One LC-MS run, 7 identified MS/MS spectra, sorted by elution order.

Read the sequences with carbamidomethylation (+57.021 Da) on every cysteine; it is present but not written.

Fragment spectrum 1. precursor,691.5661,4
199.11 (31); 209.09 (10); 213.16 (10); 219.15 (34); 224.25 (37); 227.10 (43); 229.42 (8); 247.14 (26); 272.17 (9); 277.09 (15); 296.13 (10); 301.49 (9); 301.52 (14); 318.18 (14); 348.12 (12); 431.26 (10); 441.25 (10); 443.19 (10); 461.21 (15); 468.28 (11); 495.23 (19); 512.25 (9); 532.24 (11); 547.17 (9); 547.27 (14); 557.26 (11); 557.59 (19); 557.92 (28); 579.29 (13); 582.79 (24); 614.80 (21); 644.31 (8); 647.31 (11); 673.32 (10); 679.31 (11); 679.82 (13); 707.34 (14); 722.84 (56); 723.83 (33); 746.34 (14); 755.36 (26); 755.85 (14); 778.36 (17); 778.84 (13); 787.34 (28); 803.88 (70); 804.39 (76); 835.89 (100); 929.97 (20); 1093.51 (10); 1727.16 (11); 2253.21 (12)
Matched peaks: 468.28 y3, 614.80 y11^2, 679.31 y12^2, 722.84 y13^2, 787.34 y14^2, 835.89 y15^2, 557.59 y15^3, 247.14 b2, 318.18 b3, 431.26 b4, 707.34 b6, 582.79 y11-CH4SO^2, 755.36 y14-CH4SO^2, 778.36 y14-H2O^2, 778.84 y14-NH3^2, 803.88 y15-CH4SO^2, 219.15 a2, 348.12 internal M[Oxidation]EA, 461.21 internal ALM[Oxidation]E, 557.92 y15^3 isotope, 679.82 y12^2 isotope, 804.39 y15-CH4SO^2 isotope
Suggested sequence: FVALM[Oxidation]EAGEEPESEAAM[Oxidation]AAAEEHRR
Estimated probability: 0.90

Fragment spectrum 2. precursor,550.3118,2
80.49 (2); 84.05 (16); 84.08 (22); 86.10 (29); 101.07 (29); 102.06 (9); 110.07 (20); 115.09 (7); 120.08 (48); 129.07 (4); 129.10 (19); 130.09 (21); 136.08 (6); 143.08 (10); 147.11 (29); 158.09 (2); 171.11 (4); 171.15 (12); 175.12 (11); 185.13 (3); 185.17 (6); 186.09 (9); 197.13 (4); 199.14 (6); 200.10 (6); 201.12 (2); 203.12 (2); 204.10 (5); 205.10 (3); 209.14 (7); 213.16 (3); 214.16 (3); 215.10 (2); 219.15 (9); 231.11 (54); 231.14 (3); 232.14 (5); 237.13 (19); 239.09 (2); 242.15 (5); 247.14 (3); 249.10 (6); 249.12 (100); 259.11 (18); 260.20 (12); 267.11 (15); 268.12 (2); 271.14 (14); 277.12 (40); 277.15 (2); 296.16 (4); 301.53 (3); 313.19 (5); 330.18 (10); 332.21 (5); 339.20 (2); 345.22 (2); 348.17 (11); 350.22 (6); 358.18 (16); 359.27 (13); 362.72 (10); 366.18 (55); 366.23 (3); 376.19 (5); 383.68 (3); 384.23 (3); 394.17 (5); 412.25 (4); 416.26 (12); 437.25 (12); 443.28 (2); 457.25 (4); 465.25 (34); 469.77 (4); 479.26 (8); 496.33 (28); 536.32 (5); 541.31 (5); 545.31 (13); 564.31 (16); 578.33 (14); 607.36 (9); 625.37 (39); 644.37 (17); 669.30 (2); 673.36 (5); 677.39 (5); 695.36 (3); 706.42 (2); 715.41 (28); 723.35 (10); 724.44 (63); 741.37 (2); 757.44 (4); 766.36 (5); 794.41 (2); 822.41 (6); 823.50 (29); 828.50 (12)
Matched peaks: 147.11 y1, 260.20 y2, 359.27 y3, 496.33 y4, 625.37 y5, 313.19 y5^2, 724.44 y6, 362.72 y6^2, 823.50 y7, 412.25 y7^2, 277.12 b2, 376.19 b3, 741.37 b6, 129.10 y1-H2O, 130.09 y1-NH3, 607.36 y5-H2O, 706.42 y6-H2O, 259.11 b2-H2O, 358.18 b3-H2O, 457.25 b4-H2O, 723.35 b6-H2O, 822.41 b7-H2O, 102.06 a1, 249.12 a2, 541.31 precursor-H2O^2, 171.15 internal VV-CO, 185.17 internal VL-CO, 199.14 internal VV, 209.14 internal HV-CO, 213.16 internal VL, 219.15 internal FV-CO, 237.13 internal HV, 247.14 internal FV, 249.10 internal EH-H2O, 267.11 internal EH, 348.17 internal VEH-H2O, 350.22 internal HVL, 366.18 internal VEH, 465.25 internal VVEH, 479.26 internal EHVL, 84.05 E-H2O immonium, 84.08 K-NH3 immonium, 86.10 L/I immonium, 110.07 H immonium, 120.08 F immonium
Suggested sequence: EFVVEHVLK
Estimated probability: 0.99

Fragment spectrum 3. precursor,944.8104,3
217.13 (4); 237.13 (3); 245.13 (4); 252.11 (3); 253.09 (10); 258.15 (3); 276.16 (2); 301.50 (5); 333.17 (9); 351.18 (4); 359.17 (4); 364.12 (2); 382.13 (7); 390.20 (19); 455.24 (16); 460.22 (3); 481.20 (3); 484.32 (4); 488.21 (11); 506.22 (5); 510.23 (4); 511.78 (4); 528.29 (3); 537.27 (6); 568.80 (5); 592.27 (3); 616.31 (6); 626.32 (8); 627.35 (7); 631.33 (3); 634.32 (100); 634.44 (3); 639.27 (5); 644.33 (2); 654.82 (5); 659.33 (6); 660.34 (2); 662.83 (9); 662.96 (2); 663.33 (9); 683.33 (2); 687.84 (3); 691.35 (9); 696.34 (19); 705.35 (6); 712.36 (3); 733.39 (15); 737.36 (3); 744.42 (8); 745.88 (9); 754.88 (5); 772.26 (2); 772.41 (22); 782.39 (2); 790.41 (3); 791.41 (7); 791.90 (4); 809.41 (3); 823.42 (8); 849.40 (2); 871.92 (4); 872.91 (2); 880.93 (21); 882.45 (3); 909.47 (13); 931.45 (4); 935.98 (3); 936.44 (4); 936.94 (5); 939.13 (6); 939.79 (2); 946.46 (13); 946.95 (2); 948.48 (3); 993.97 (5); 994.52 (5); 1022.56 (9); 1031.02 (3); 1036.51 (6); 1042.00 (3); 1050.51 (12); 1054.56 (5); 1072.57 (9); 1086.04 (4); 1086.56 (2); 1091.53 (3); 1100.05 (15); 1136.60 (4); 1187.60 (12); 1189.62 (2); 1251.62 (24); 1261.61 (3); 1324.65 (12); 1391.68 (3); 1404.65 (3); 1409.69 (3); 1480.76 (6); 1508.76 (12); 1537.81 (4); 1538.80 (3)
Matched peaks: 276.16 y2, 333.17 y3, 390.20 y4, 537.27 y5, 634.32 y6, 733.39 y7, 1072.57 y10, 1187.60 y11, 1324.65 y12, 662.83 y12^2, 712.36 y13^2, 791.41 y15^2, 1031.02 y19^2, 528.29 b5, 659.33 b6, 772.41 b7, 909.47 b8, 455.24 b8^2, 1022.56 b9, 511.78 b9^2, 1136.60 b10, 568.80 b10^2, 1251.62 b11, 626.32 b11^2, 654.82 b12^2, 1409.69 b13, 705.35 b13^2, 1508.76 b14, 754.88 b14^2, 823.42 b15^2, 880.93 b16^2, 993.97 b18^2, 1050.51 b19^2, 1100.05 b20^2, 258.15 y2-H2O, 616.31 y6-H2O, 1054.56 y10-H2O, 782.39 y15-H2O^2, 1391.68 b13-H2O, 696.34 b13-H2O^2, 745.88 b14-H2O^2, 871.92 b16-H2O^2, 936.44 b17-H2O^2, 936.94 b17-NH3^2, 1042.00 b19-NH3^2, 1091.53 b20-NH3^2, 631.33 a6, 744.42 a7, 939.13 precursor-NH3^3, 217.13 internal PF-CO, 237.13 internal VH, 245.13 internal PF, 253.09 internal HD, 359.17 internal PFGG, 364.12 internal HDE-H2O, 382.13 internal HDE, 481.20 internal VHDE, 488.21 internal PFGGE, 663.33 y12^2 isotope
Suggested sequence: RVNTGMIHINDGTVHDEPIVPFGGEK
Estimated probability: 0.99

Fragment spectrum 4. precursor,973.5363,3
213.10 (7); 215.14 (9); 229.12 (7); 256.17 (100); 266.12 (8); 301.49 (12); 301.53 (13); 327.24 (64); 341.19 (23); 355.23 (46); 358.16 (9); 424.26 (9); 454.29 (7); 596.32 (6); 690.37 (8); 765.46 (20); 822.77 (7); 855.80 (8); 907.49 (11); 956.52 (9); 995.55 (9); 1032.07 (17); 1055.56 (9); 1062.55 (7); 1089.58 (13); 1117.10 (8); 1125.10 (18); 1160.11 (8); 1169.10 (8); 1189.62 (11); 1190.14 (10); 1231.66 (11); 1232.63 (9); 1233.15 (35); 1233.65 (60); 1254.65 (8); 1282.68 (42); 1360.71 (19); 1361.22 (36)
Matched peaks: 341.19 y3, 765.46 y7, 995.55 y9, 690.37 y12^2, 1032.07 y18^2, 1089.58 y19^2, 1125.10 y20^2, 1189.62 y21^2, 1282.68 y23^2, 1360.71 y25^2, 256.17 b3, 355.23 b4, 454.29 b5, 1233.15 b23^2, 1117.10 b21-H2O^2, 327.24 a4, 215.14 internal TL, 1233.65 b23^2 isotope, 1361.22 y25^2 isotope
Suggested sequence: VVGVVSEADLLAKEELRDTEPTLIGHK
Estimated probability: 0.90

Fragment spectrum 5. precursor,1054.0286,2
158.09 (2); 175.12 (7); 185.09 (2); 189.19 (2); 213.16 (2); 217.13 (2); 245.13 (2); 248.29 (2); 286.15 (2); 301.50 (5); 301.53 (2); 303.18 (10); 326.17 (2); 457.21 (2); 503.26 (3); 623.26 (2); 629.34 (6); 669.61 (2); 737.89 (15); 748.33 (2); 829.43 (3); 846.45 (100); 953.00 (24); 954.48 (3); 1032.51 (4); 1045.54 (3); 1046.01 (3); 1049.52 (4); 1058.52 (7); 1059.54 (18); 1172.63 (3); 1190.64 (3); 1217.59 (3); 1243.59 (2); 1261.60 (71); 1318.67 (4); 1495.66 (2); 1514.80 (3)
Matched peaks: 175.12 y1, 303.18 y3, 503.26 y5, 846.45 y8, 1058.52 y10, 1318.67 y12, 737.89 y13^2, 953.00 y17^2, 1049.52 b9, 1261.60 b11, 158.09 y1-NH3, 286.15 y3-NH3, 1032.51 b9-NH3, 1243.59 b11-H2O, 217.13 internal PF-CO, 245.13 internal PF, 457.21 internal PDPF
Suggested sequence: SDLTTDRFLPDPFVAEAGR
Estimated probability: 0.90

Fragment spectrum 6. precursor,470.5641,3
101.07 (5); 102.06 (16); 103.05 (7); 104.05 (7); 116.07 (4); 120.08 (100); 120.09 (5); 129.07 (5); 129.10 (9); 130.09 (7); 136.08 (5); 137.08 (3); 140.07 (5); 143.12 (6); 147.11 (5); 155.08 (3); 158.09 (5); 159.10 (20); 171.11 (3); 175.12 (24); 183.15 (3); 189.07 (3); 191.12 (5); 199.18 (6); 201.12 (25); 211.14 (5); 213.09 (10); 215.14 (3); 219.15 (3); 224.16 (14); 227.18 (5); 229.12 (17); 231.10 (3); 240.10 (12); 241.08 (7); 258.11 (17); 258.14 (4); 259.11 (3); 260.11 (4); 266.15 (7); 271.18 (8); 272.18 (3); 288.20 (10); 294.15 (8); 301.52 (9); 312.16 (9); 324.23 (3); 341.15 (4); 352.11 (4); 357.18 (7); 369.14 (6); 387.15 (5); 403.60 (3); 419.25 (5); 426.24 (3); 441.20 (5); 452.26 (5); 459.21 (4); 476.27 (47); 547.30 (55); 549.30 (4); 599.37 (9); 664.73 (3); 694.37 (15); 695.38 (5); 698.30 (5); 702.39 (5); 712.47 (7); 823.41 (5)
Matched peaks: 175.12 y1, 288.20 y2, 419.25 y3, 476.27 y4, 547.30 y5, 694.37 y6, 823.41 y7, 231.10 b2, 459.21 b4, 158.09 y1-NH3, 271.18 y2-NH3, 213.09 b2-H2O, 312.16 b3-H2O, 441.20 b4-H2O, 698.30 b6-H2O, 102.06 a1, 129.07 internal AG, 189.07 internal GM, 201.12 internal TV, 229.12 internal VE, 240.10 internal EQ-H2O, 258.11 internal EQ, 260.11 internal AGM, 357.18 internal VEQ, 369.14 internal EQE-H2O, 387.15 internal EQE, 101.07 Q immonium, 104.05 M immonium, 120.08 F immonium
Suggested sequence: ETVEQEFAGMLR
Estimated probability: 0.99

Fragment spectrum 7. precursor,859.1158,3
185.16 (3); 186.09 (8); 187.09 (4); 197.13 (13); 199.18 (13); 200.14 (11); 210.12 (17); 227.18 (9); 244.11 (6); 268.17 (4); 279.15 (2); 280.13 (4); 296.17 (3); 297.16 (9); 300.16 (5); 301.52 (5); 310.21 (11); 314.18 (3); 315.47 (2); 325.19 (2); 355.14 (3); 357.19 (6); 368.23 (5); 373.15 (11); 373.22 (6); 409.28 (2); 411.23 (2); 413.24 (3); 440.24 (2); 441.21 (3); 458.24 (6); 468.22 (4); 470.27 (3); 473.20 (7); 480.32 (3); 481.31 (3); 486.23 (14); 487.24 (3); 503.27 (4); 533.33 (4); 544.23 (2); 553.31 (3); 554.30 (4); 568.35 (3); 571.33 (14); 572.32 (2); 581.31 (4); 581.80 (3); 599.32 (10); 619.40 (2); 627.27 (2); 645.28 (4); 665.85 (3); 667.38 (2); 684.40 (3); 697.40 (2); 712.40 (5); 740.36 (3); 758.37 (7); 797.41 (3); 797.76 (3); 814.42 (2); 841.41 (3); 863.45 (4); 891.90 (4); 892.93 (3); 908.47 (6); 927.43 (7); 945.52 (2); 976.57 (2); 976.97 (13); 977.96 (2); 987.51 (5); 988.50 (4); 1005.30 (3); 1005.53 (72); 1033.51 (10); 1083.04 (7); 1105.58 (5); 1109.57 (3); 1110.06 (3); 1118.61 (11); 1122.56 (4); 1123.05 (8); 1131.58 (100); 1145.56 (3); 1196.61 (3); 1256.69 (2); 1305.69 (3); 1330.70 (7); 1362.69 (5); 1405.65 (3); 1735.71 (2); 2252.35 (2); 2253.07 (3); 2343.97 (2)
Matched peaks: 373.22 y3, 581.80 y10^2, 927.43 y16^2, 976.97 y17^2, 1033.51 y18^2, 1083.04 y19^2, 1131.58 y20^2, 186.09 b2, 314.18 b3, 411.23 b4, 357.19 y6-NH3^2, 814.42 y7-NH3, 1405.65 y12-NH3, 1122.56 y20-H2O^2, 296.17 b3-H2O, 297.16 b3-NH3, 310.21 internal PVI, 409.28 internal PVIV, 480.32 internal PVIVA
Suggested sequence: NAKPVIVATQMMESMITNSRPTR
Estimated probability: 0.90

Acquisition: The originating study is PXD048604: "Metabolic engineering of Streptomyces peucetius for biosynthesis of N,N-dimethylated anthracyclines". The sample under study is from Streptomyces peucetius subsp. caesius. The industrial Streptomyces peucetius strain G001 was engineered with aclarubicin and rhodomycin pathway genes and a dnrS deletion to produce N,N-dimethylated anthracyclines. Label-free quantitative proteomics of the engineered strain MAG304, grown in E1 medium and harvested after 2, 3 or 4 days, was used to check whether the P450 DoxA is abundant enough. The proteins had been digested by trypsin. Instrument and fragmentation method: Q Exactive HF, HCD.